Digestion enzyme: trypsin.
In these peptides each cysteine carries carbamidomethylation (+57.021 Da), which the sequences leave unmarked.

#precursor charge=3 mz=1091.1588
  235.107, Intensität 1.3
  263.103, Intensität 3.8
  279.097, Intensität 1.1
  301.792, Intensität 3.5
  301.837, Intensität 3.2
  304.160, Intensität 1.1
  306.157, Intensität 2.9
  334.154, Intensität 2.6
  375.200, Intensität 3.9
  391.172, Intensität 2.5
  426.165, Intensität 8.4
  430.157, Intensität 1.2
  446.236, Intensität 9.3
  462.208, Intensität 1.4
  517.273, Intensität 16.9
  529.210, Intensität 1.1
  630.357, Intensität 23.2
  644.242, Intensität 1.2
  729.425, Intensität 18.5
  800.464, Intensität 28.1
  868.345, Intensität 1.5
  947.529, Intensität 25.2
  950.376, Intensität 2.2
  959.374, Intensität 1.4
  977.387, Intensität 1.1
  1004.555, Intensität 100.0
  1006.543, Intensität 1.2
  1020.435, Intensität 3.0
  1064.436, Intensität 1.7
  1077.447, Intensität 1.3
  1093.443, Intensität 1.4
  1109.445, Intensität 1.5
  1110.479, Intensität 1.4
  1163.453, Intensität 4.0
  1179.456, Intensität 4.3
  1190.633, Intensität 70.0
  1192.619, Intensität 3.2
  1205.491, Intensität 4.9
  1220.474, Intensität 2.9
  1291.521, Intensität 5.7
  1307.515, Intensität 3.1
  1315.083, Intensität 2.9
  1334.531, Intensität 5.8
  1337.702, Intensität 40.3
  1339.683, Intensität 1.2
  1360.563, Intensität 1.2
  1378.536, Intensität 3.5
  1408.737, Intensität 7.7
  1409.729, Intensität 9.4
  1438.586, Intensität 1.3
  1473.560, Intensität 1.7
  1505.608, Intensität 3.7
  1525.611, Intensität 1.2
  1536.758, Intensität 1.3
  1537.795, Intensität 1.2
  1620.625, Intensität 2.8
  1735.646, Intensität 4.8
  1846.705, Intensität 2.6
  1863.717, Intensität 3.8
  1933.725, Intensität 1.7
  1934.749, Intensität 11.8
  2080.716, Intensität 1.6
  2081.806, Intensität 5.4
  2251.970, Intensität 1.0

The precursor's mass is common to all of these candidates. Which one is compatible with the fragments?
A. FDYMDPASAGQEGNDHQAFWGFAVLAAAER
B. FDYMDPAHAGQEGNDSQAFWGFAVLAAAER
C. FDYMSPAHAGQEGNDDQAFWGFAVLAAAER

Option C: FDYMSPAHAGQEGNDDQAFWGFAVLAAAER.

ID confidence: 0.99
Marked peaks: 1004.56 y(10), 1190.63 y(11), 1337.70 y(12), 800.46 y(8), 947.53 y(9), 630.36 y(6), 729.43 y(7), 517.27 y(5), 1934.75 b(18), 1409.73 y(13) M+1, 446.24 y(4), 426.17 b(3), 1408.74 y(13), 1334.53 b(12), 2081.81 b(19), 1205.49 b(11), 1735.65 b(16), 375.20 y(3), 263.10 b(2), 1863.72 b(17), 1505.61 b(14), 1020.44 b(9), 306.16 int. PAH, 1620.63 b(15), 1846.71 b(17)-NH3, 334.15 int. FW, 868.35 b(16)^2, 959.37 b(18)-NH3^2, 235.11 a(2), 1077.45 b(10), 430.16 int. DDQA, 644.24 b(5), 279.10 int. DY, 304.16 y(2)